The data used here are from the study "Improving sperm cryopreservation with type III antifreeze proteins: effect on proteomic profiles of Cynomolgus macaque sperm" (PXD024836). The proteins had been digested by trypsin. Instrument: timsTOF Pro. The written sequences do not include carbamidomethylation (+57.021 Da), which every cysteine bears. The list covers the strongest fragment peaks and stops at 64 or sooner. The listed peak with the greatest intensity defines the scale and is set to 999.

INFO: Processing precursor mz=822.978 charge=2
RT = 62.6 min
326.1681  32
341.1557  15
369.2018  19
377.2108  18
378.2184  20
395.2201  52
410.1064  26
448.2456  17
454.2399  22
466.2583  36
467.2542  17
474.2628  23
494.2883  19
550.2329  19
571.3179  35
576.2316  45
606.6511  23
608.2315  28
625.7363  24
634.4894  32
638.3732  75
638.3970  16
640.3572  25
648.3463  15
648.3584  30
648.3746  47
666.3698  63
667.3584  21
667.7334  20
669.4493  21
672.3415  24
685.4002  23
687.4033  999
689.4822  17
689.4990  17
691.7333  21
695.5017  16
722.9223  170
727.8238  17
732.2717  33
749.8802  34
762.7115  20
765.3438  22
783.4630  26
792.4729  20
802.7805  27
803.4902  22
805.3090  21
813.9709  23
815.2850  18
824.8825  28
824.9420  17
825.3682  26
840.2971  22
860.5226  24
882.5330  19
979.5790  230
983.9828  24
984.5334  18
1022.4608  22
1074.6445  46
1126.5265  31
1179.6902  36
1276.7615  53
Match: VTAPPSLPVVIGPLER
Assignment confidence: 0.99
Other contenders: none in contention
Measured neutral mass: 1643.941 Da
Specificity: one end was not made by the enzyme
Peak annotations:
ion	m/z
b4	369.2018
b5-H2O	448.2456
b5	466.2583
int(PSLPV)	494.2883
y5	571.3179
b7-H2O	648.3746
b7	666.3698
y6-NH3	667.3584
y13^2	687.4033
y14^2	722.9223
y7	783.4630
precursor-H2O^2	813.9709
y8	882.5330
y9	979.5790
b11	1074.6445
y11	1179.6902
y12	1276.7615